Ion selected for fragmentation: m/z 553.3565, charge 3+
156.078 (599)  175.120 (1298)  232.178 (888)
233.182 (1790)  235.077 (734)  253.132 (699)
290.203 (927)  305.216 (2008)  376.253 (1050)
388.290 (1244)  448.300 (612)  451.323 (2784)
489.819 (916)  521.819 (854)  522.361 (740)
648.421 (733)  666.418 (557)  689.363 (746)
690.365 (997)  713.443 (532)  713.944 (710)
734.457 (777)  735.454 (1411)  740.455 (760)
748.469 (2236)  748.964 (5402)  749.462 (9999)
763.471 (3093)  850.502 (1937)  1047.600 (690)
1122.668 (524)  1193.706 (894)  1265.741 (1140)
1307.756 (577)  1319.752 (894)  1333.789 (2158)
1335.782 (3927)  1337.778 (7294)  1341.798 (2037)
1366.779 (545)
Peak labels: 451.323 y1 +K(+304.21); 666.418 y3 +SQ; 763.471 y4 +P; 850.502 y5 +S; 376.253 b1 +(+304.21)-A; 448.300 b3++ +K(+304.21)S; 305.216 cleaved tag
Candidate sequences:
  (+304.21)-AK(+304.21)SPSQK(+304.21) 90%
Precursor error: +8.0 ppm
Cleavages seen: 5 of 6
From protein: Core histone macro-H2A.1 (Macroh2a1, Q9QZQ8)
Residues: 136-142
Observed mass: 1657.048 Da
Stretches of unproven order: S5-Q6

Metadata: The sample material stems from Mus musculus. The study examines how protein solubility changes in the mouse hippocampus during aging, profiling soluble and insoluble protein fractions. Samples from different ages and fractions were labelled with 18-plex TMT, pooled, and fractionated by basic pH reverse phase chromatography, so each run holds all conditions. Sample conditions: run type: fraction series; material: hippocampus; fraction: 15. Digested with trypsin. Spectra from Orbitrap Exploris 480, fragmentation method HCD.